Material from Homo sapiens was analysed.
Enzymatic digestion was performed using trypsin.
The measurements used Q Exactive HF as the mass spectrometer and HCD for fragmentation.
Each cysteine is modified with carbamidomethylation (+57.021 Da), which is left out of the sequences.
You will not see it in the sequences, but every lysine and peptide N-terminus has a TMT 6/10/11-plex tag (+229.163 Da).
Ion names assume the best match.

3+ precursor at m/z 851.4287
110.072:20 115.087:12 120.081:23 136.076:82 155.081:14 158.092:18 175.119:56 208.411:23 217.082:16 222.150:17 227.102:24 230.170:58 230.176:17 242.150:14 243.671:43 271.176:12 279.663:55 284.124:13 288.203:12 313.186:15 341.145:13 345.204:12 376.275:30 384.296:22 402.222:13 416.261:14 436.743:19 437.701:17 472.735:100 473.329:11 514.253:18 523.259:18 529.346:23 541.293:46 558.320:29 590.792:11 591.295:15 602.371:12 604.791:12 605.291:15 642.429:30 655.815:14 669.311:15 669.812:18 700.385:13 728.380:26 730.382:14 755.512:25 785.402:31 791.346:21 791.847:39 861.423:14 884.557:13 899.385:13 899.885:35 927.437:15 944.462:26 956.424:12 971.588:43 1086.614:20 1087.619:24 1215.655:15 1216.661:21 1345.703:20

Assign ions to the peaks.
{"y1 +R": 175.119, "y2 +I": 288.203, "y3 +Q": 416.261, "y4 +L": 529.346, "y5 +L": 642.429, "y6 +L": 755.512, "y7 +E": 884.557, "y8 +S": 971.588, "y9 +D": 1086.614, "y10 +E": 1215.655, "b2^2 +GR": 222.150, "b3 +D": 558.320, "b3^2": 279.663, "b7": 944.462, "b7^2": 472.735, "b8^2 +T": 523.259, "b9^2 +Y": 604.791, "b10^2 +E": 669.311, "b12^2 +ED": 791.346, "b14^2 +SE": 899.385, "y1-NH3": 158.092, "y2-NH3": 271.176, "b3-NH3": 541.293, "b7-NH3": 927.437, "b8-H2O^2": 514.253, "int DT": 217.082, "int LQ": 242.150, "imm. Y": 136.076, "tag ion": 230.170, "b9^2 iso1": 605.291, "b10^2 iso1": 669.812, "y9 iso1": 1087.619, "y10 iso1": 1216.661}

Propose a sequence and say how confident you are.
GRDPSSDTYEEDSELLLQIR
Confidence: high, 99%

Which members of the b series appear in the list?
b2, b3, b7, b8, b9, b10, b12 and b14.